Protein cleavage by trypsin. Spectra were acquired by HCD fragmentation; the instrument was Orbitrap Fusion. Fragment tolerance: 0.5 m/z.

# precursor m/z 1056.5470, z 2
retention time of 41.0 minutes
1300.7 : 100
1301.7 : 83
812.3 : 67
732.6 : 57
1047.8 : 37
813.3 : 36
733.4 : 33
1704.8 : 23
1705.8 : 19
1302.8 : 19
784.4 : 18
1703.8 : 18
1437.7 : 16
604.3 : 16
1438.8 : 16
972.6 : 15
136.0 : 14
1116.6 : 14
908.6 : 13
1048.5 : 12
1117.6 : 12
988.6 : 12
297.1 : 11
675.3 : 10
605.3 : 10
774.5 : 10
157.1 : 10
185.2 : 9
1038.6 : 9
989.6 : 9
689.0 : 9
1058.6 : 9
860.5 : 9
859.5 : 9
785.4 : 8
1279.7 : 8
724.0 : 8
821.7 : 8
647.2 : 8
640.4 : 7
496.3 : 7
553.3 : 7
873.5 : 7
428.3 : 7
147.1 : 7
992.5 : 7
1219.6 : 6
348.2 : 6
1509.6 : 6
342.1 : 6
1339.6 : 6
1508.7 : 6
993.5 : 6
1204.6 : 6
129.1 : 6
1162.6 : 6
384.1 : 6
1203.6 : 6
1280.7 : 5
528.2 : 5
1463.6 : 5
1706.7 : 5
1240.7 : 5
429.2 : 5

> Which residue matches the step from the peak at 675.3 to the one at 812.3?
The observed gap, 137.0, agrees with the residue mass of histidine (H), 137.1.

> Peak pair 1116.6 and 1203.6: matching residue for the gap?
Subtraction gives 87.0, which matches the residue mass of serine (S) (87.0).

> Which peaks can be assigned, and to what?
157.1 is y1-H2O, 297.1 is b3, 384.1 is b4, 428.3 is y4-H2O, 528.2 is b6, 604.3 is y6, 647.2 is a7, 675.3 is b7, 774.5 is y8, 784.4 is a8, 812.3 is b8, 813.3 is b8 isotope, 821.7 is y17++, 873.5 is y9, 908.6 is y19++, 972.6 is y10 or y20++, 1047.8 is precursor-H2O++, 1048.5 is precursor-NH3++, 1116.6 is y12, 1117.6 is y12 isotope, 1203.6 is y13, 1300.7 is y14, 1301.7 is y14 isotope, 1437.7 is y15, 1438.8 is y15 isotope, 1508.7 is b16, 1509.6 is b16 isotope

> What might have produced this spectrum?
#1 PAQSSGFHPSGSVVAVGTLTGR [99%]

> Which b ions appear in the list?
b3, b4, b6, b7, b8 and b16.